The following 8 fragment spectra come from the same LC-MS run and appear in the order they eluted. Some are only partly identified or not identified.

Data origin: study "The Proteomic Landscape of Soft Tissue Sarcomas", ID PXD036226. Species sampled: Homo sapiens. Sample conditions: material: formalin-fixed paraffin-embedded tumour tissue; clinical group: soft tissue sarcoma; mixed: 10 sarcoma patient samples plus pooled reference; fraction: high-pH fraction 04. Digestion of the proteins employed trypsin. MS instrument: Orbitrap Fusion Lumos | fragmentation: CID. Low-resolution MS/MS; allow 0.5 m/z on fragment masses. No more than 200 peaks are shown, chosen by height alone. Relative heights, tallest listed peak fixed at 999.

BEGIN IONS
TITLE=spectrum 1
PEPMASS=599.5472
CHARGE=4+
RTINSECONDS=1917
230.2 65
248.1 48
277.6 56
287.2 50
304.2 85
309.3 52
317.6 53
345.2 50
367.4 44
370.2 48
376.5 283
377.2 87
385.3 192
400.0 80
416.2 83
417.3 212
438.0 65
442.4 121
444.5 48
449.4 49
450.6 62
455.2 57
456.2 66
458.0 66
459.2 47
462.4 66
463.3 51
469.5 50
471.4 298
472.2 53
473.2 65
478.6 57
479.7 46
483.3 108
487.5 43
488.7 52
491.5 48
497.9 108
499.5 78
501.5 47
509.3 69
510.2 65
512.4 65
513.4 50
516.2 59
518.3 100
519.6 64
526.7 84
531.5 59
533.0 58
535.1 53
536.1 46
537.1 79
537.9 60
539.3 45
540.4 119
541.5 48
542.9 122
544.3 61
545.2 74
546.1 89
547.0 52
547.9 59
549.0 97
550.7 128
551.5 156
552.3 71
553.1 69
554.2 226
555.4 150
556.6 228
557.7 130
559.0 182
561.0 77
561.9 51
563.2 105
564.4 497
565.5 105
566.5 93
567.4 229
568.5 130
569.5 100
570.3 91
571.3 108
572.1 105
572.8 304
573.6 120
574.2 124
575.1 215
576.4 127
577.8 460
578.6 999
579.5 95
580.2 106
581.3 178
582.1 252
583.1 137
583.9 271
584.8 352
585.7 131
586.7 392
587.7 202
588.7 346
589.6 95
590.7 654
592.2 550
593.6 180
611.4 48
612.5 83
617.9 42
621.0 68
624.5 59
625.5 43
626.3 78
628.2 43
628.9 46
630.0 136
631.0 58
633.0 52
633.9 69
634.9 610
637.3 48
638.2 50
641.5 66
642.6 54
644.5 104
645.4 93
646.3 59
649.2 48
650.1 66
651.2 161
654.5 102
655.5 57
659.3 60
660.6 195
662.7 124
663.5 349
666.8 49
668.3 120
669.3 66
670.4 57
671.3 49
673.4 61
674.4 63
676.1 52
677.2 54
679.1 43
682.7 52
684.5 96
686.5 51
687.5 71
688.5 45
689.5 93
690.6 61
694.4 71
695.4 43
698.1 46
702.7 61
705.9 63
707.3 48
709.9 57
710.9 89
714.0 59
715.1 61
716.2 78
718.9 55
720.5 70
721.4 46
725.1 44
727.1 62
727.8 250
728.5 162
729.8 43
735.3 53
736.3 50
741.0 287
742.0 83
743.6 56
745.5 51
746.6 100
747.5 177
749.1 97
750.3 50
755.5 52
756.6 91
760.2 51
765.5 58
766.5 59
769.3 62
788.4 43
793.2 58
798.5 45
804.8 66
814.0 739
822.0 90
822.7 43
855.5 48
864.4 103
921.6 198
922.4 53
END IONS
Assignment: (tmt)-DVTGSPRPGGDGEGDTNHIER
P(correct): 99%
Other candidates: none close
Explained intensity: 19%
Neutral mass: 2394.160 Da
Peaks accounted for:
  304.2 y2
  417.3 y3
  549.0 b9^2
  554.2 y4
  564.4 y10^2
  577.8 b10^2
  634.9 b11^2
  663.5 b12^2
  668.3 y5
  669.3 y5 13C
  689.5 b5
  727.8 b13^2 or y14^2
  756.6 b14^2
  814.0 b15^2
  864.4 b16^2
  921.6 b17^2

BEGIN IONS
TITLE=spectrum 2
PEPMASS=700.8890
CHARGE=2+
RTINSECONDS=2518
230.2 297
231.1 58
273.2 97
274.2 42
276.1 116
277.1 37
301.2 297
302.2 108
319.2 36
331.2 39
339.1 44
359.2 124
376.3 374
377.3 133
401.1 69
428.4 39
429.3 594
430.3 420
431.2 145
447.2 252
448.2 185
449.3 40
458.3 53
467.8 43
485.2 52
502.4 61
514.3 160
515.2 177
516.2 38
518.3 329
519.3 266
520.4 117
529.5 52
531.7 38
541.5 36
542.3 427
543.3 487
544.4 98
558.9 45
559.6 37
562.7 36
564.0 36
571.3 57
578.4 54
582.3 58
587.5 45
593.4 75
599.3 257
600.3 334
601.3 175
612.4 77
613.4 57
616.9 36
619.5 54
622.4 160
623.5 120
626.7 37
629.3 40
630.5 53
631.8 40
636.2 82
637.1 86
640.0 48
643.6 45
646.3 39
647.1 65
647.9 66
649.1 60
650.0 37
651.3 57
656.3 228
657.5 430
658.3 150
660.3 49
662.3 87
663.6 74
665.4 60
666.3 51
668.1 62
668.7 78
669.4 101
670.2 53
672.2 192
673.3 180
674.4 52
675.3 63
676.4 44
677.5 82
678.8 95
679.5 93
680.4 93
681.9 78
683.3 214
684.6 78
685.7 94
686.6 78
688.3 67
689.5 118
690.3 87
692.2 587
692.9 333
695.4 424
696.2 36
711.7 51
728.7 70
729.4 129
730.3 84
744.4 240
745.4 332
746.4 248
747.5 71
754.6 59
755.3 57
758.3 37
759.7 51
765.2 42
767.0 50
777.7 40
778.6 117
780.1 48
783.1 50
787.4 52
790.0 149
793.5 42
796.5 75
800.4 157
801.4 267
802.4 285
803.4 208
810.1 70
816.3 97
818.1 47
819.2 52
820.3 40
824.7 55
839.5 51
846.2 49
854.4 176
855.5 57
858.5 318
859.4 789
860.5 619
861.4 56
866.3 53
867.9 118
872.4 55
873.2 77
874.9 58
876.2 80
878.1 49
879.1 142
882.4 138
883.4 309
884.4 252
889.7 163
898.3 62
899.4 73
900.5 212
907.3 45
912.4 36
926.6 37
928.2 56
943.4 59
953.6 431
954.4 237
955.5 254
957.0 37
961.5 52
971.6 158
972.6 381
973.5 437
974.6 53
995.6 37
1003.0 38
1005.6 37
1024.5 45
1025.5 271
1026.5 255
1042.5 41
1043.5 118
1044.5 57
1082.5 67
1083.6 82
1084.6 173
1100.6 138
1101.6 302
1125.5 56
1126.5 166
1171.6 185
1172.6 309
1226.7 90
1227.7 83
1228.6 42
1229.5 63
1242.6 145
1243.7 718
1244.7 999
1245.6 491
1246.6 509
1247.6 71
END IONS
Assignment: (tmt)-EVAAEAVPETR
P(correct): 80%
Other candidates: (tmt)-EAVAEAVPETR (confidence 5%)
Two adjacent residues could be the other way round.
Neutral mass: 1399.763 Da
Peaks accounted for (best match):
  276.1 y2
  301.2 y5^2
  331.2 a1
  359.2 b1
  458.3 b2
  502.4 y4
  529.5 b3
  582.3 b4-H2O
  600.3 b4
  672.2 y6
  692.2 precursor-H2O^2
  729.4 b5
  800.4 b6
  801.4 y7
  872.4 y8
  1025.5 y10-NH3
  1042.5 y10
  1226.7 b10
  1227.7 b10 13C

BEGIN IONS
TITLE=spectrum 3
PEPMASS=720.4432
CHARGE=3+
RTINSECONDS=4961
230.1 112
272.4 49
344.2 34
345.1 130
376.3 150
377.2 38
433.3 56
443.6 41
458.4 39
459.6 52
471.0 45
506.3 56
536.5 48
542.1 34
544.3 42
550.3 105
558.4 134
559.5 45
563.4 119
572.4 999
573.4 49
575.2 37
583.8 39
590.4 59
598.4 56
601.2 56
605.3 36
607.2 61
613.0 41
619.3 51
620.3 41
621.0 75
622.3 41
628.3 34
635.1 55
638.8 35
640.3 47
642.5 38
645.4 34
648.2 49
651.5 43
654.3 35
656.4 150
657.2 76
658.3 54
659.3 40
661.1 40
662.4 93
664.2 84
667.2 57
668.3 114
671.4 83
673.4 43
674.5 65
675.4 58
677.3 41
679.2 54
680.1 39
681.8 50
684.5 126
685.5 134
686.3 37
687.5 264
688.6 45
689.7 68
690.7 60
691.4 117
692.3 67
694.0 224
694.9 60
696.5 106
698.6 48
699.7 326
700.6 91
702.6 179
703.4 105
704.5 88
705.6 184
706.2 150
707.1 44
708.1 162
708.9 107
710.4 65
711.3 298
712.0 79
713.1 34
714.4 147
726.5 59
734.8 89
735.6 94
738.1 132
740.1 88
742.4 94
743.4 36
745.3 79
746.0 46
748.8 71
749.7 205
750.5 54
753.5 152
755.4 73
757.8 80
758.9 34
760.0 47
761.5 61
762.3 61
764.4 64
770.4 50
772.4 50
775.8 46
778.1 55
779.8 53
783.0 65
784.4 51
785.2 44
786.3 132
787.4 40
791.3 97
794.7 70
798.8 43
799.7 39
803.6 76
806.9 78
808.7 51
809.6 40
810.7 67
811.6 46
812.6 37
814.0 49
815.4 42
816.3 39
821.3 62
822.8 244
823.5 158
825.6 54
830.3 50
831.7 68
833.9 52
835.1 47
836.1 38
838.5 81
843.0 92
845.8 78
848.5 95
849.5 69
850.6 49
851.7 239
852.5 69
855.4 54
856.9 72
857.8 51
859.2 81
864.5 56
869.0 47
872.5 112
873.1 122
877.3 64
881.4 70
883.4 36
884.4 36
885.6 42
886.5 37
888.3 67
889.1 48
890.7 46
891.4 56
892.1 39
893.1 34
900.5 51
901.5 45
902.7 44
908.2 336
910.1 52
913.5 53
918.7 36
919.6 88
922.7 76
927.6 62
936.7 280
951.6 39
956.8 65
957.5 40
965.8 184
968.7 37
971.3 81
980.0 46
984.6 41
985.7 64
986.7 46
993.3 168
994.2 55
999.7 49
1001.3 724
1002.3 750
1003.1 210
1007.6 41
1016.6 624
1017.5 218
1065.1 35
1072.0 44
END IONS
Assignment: (tmt)-DINITK(tmt)PASVFVQLR
P(correct): 99%
Other candidates: none close
Explained intensity: 26%
Neutral mass: 2158.308 Da
Peaks accounted for:
  345.1 b1
  458.4 b2
  572.4 b3 or b6^2
  656.4 b8^2
  662.4 y5
  685.5 b4
  686.3 b4 13C
  687.5 y10^2
  699.7 b9^2
  738.1 y11^2
  749.7 b10^2
  761.5 y6
  848.5 y7
  851.7 y13^2
  872.5 b12^2
  908.2 y14^2
  919.6 y8
  936.7 b13^2
  993.3 b14^2
  1016.6 y9
  1017.5 y9 13C

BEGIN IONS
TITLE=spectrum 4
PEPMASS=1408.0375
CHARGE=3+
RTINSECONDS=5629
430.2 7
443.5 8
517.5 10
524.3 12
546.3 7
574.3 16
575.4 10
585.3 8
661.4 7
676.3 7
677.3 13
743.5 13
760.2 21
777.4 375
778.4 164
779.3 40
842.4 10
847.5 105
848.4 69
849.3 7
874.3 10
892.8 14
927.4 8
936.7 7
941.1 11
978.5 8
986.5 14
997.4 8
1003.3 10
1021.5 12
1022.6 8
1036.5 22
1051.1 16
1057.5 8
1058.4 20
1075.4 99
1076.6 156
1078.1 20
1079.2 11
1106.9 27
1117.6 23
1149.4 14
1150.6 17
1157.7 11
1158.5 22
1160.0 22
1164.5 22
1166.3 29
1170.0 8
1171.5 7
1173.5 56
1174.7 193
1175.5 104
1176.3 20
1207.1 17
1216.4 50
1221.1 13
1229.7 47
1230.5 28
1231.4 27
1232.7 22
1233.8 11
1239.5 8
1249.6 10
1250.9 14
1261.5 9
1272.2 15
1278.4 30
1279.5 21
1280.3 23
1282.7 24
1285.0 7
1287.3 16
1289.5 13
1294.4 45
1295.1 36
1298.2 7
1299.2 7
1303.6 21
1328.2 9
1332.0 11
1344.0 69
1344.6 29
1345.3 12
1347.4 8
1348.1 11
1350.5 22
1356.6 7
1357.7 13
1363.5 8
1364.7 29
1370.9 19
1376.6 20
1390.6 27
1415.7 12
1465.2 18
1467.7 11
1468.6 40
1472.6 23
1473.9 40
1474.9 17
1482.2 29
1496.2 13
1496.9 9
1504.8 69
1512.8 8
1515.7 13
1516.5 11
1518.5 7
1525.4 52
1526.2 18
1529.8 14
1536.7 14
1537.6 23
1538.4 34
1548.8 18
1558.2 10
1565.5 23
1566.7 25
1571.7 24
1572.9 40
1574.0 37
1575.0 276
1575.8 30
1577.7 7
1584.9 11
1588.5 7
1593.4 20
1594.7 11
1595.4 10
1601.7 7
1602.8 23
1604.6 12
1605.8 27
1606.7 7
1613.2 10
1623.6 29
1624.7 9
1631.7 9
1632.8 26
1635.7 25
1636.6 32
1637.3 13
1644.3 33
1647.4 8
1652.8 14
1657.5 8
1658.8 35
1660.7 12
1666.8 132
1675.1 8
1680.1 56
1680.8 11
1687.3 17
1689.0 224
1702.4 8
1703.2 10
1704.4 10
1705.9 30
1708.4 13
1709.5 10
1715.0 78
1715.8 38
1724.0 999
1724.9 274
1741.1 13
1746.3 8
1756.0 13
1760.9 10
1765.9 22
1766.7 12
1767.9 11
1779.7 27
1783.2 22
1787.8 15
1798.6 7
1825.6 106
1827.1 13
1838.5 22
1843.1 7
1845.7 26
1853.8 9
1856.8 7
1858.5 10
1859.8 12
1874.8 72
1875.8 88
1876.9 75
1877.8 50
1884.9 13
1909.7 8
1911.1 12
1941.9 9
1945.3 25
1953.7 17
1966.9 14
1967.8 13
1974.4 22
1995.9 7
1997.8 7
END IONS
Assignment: (tmt)-SQETGDLDVGGLQETDK(tmt)IIEVEEEQEDPYLNDR
P(correct): 99%
Other candidates: none close
Explained intensity: 19%
Neutral mass: 4221.091 Da
Peaks accounted for:
  777.4 y6
  778.4 y6 13C
  847.5 b6
  848.4 b6 13C
  1075.4 b8
  1174.7 y17^2
  1229.7 b19^2
  1282.7 y19^2
  1390.6 y11-NH3
  1635.7 y13
  1658.8 b14
  1874.8 b16
  1875.8 b16 13C

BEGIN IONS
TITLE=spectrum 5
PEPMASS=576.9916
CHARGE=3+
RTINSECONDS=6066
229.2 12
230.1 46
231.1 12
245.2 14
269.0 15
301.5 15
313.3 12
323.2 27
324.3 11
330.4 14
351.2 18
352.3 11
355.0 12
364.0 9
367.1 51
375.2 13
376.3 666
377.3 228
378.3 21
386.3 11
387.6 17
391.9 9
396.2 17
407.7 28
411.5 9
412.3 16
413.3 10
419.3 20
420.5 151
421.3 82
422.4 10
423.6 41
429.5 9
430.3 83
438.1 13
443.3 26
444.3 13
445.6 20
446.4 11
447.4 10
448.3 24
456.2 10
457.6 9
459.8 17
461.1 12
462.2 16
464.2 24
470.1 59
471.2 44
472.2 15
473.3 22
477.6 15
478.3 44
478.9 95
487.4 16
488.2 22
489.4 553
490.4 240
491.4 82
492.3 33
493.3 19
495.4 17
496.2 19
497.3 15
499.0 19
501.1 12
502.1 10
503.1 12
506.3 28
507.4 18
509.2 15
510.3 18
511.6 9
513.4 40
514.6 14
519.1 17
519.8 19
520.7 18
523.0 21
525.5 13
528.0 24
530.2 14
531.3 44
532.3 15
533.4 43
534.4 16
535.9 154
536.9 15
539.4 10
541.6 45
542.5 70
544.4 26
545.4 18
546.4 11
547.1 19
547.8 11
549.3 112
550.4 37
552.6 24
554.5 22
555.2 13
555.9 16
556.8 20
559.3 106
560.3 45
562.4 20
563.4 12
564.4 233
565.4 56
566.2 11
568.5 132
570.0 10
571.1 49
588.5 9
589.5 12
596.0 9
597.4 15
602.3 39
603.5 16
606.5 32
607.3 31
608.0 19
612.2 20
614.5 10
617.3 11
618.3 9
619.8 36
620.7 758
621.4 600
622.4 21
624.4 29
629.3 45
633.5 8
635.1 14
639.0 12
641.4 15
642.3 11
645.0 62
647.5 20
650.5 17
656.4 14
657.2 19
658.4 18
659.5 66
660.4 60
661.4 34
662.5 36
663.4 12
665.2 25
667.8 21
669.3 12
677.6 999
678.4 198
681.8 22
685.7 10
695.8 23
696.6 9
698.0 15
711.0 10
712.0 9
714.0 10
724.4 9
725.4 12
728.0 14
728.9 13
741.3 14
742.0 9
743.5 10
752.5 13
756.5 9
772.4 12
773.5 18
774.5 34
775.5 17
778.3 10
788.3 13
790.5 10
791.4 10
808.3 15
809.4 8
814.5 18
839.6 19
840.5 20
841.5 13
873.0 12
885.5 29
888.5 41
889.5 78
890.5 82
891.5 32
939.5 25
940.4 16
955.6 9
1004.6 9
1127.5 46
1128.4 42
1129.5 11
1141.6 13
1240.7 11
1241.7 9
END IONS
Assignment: (tmt)-ASSFADMMGILK(tmt)
P(correct): 99%
Other candidates: none close
Explained intensity: 43%
Neutral mass: 1727.953 Da
Peaks accounted for:
  376.3 y1
  377.3 y1 13C
  489.4 y2
  490.4 y2 13C
  535.9 b8^2
  554.5 y8^2
  564.4 b9^2
  620.7 b10^2
  659.5 y4
  677.6 b11^2
  939.5 b7
  940.4 b7 13C
  1127.5 b9

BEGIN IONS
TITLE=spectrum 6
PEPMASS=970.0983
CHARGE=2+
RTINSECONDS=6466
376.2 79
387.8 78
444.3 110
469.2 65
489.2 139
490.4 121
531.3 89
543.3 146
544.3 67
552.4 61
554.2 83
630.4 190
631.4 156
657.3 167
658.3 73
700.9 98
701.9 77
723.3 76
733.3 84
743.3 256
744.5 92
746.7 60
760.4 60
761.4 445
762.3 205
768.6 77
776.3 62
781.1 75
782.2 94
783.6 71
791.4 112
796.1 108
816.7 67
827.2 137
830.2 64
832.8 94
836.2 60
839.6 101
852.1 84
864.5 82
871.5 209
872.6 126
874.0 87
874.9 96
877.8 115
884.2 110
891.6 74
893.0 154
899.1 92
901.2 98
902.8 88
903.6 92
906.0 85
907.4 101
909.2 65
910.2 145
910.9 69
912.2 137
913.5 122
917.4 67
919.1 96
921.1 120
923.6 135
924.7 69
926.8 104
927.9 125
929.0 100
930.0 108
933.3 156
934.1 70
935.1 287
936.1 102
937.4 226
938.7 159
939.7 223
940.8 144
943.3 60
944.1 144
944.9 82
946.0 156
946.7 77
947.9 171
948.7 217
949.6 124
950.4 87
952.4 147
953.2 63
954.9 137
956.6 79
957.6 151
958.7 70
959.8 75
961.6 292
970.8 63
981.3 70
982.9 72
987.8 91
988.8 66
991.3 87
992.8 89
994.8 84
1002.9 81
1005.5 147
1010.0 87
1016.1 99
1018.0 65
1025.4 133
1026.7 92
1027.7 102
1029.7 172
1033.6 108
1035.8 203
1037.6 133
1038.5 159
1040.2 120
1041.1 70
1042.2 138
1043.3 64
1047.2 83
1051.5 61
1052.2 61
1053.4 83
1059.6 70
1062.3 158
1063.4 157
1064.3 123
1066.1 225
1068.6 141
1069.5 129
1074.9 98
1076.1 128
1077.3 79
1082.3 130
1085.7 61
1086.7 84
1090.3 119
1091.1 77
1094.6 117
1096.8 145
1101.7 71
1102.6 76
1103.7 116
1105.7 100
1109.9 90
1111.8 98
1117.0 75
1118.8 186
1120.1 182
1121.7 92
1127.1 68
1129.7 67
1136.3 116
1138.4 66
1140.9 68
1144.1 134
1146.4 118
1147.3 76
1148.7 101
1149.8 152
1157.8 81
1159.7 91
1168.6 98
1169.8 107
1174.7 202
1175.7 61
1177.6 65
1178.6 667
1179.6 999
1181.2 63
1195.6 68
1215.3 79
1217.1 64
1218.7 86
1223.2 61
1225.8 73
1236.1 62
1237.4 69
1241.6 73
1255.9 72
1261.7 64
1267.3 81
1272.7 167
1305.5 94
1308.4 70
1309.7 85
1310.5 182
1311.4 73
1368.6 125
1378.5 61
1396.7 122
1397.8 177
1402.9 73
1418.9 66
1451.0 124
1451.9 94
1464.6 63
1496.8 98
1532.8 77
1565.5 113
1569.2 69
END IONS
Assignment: (tmt)-TLVSMPPLPGLDLK(tmt)
P(correct): 90%
Other candidates: none close
Explained intensity: 13%
Neutral mass: 1938.182 Da
Peaks accounted for:
  376.2 y1
  444.3 b2
  489.2 y2
  543.3 b3
  544.3 b3 13C
  630.4 b4
  743.3 b5-H2O
  744.5 b5-H2O 13C
  761.4 b5
  762.3 b5 13C
  871.5 y6
  872.6 y6 13C
  1068.6 b8
  1178.6 y9
  1309.7 y10
  1396.7 y11

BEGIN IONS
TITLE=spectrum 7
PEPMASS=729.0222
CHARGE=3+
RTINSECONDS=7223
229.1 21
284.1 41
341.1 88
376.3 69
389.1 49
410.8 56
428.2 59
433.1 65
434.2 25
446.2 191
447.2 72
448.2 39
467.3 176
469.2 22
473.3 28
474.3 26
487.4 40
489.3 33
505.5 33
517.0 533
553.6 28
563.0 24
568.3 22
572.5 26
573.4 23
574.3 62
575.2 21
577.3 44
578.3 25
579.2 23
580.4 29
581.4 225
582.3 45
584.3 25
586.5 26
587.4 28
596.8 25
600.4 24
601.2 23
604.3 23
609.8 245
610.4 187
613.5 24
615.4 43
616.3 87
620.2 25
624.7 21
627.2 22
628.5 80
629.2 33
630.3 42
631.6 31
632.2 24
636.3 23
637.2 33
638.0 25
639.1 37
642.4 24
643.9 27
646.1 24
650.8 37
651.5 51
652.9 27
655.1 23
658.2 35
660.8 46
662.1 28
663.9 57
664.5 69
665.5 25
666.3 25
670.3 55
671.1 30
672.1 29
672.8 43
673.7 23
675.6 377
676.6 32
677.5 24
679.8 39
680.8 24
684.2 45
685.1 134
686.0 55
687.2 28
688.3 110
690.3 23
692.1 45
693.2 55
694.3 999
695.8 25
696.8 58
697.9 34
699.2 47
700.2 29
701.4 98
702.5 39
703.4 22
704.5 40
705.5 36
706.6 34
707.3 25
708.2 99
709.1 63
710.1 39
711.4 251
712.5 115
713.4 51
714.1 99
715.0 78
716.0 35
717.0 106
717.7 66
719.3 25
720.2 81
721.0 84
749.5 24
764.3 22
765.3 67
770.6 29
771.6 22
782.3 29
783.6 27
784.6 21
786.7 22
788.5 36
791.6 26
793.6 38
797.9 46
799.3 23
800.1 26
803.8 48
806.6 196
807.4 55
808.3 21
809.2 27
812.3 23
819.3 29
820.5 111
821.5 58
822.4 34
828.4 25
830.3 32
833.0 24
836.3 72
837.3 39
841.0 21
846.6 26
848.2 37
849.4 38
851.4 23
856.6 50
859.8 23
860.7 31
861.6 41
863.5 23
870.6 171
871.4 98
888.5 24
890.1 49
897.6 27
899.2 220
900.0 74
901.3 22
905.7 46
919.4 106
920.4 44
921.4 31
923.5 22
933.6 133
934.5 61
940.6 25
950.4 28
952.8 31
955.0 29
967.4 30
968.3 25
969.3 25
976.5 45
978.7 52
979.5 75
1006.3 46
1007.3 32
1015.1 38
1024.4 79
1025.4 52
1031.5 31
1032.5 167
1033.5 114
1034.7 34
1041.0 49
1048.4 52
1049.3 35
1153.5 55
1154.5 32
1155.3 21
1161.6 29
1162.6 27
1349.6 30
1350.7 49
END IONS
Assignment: (tmt)-AYLQDLVEGMDFQGPGES
P(correct): 90%
Other candidates: none close
Explained intensity: 31%
Neutral mass: 2184.045 Da
Peaks accounted for:
  389.1 y4
  446.2 y5
  447.2 y5 13C
  467.3 b6^2
  517.0 b7^2
  574.3 y6
  575.2 y6 13C
  581.4 b8^2
  609.8 b9^2
  675.6 b10^2
  688.3 b4-NH3
  806.6 b12^2
  820.5 b5
  821.5 b5 13C
  836.3 y8
  837.3 y8 13C
  870.6 b13^2
  899.2 b14^2
  933.6 b6
  934.5 b6 13C
  1024.4 y10
  1025.4 y10 13C
  1032.5 b7
  1033.5 b7 13C
  1153.5 y11
  1154.5 y11 13C

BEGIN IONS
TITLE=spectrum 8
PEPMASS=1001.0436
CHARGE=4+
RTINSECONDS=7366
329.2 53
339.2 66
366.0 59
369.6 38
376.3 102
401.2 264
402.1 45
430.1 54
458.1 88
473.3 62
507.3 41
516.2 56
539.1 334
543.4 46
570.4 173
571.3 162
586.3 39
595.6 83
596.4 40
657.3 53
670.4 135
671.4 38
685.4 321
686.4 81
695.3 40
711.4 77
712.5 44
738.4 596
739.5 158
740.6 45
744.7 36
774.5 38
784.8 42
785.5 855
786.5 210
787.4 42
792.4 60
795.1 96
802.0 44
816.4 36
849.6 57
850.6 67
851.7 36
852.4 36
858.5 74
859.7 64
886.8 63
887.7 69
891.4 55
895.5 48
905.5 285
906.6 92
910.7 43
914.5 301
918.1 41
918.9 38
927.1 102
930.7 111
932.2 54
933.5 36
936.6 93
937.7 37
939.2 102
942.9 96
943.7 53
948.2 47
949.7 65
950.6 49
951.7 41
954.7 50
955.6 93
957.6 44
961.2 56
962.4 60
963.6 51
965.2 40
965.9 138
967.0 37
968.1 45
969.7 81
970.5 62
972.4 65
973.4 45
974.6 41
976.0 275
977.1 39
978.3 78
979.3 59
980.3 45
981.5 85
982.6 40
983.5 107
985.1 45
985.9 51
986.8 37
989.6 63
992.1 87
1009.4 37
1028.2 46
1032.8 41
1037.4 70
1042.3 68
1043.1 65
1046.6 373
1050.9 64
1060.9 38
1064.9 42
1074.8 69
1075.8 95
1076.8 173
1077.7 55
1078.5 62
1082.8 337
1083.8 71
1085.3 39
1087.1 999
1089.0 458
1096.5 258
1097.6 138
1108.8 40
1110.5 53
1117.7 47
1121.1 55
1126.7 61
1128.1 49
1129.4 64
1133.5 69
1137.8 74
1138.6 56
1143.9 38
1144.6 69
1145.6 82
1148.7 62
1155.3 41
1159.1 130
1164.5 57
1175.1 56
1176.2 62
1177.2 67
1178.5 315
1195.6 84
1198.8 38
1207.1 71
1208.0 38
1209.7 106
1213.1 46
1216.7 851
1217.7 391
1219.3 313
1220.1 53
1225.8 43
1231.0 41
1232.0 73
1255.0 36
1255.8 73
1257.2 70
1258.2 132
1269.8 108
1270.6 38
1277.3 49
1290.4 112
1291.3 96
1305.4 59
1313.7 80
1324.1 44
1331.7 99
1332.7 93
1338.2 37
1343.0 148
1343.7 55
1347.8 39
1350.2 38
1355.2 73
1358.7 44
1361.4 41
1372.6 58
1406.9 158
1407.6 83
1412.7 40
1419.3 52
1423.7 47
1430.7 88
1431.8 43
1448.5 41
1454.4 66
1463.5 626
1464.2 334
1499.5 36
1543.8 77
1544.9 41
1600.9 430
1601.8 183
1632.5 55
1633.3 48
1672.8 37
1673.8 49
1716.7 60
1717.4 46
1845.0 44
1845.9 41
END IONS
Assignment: (tmt)-AGEVVPPAMYQFSQYVC(cam)QQTGLQIPQLPAPPK(tmt)
P(correct): 90%
Other candidates: none close
Explained intensity: 21%
Neutral mass: 4000.145 Da
Peaks accounted for:
  376.3 y1
  473.3 y2
  539.1 y8^2
  570.4 y3
  586.3 b4
  595.6 y9^2
  685.4 b5
  686.4 b5 13C
  738.4 y5
  739.5 y5 13C
  795.1 y13^2
  1076.8 y8
  1077.7 y8 13C
  1216.7 a10
  1343.0 b22^2
  1372.6 b11
  1406.9 b23^2
  1430.7 y11
  1431.8 y11 13C
  1463.5 b24^2